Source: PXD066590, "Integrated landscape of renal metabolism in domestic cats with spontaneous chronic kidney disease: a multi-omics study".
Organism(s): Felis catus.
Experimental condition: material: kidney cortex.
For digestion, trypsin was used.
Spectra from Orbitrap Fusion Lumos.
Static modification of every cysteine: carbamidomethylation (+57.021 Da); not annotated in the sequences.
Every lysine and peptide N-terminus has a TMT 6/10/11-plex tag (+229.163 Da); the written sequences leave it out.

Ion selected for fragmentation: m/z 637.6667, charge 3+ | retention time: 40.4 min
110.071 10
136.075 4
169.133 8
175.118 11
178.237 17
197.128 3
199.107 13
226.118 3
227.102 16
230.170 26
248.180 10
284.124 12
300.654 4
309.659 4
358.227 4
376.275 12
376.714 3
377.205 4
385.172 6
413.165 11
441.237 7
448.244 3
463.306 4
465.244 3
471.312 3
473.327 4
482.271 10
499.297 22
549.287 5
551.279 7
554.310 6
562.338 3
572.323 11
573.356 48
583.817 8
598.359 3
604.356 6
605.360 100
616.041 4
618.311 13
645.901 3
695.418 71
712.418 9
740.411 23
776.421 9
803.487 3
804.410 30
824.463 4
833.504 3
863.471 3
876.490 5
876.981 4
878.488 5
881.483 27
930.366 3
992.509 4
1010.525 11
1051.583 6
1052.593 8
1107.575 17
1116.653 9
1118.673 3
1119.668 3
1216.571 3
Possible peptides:
- M[Oxidation]ATSPAPEGEPVPQVR [99%]
Modified residues: oxidation on M1
Elemental formula: C79[13C]4H136N21[15N]O27S
Theoretical neutral mass: 1909.9771 Da
Precursor mass error: +0.6 ppm
Neutral mass: 1909.978 Da
Identified fragments: y1 175.118 | tag ion 230.170 | PEG internal 284.124 | b1 377.205 | PEGE internal 413.165 | b2 448.244 | y4-NH3 482.271 | y4 499.297 | b3 549.287 | b4-CH4SO 572.323 | y5 598.359 | b4-H2O 618.311 | y6 695.418 | b6-CH4SO 740.411 | a6 776.421 | b6 804.410 | y7 824.463 | y8-H2O 863.471 | y8 881.483 | y9-H2O 992.509 | y9 1010.525 | y10 1107.575 | b10 1216.571